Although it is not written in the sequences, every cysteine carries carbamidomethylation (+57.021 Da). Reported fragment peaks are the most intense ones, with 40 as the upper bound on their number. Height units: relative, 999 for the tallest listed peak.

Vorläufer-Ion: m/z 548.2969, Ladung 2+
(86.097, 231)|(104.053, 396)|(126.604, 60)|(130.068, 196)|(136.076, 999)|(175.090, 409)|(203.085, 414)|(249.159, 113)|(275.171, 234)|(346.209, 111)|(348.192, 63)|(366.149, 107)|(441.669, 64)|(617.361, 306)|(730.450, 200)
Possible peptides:
1) MAYLATVAGAK (0.99)
Formula: C49H82N12O14S; Precursor error: -0.2 ppm; Cleavages seen: 5 of 10; Observed mass: 1094.579 Da
Explained peaks: 275.171 -> y3 | 346.209 -> y4 | 617.361 -> y7 | 730.450 -> y8 | 203.085 -> b2 | 366.149 -> b3 | 175.090 -> a2 | 348.192 -> int(AYL) | 86.097 -> imm L/I | 104.053 -> imm M | 136.076 -> imm Y

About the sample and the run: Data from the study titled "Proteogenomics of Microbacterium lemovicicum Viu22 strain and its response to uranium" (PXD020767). Sample from Microbacterium sp. LEw-1055. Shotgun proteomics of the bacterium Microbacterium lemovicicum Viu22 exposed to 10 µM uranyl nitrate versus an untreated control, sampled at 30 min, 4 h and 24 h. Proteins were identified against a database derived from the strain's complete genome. Proteins were digested with trypsin. Acquired on Q Exactive HF.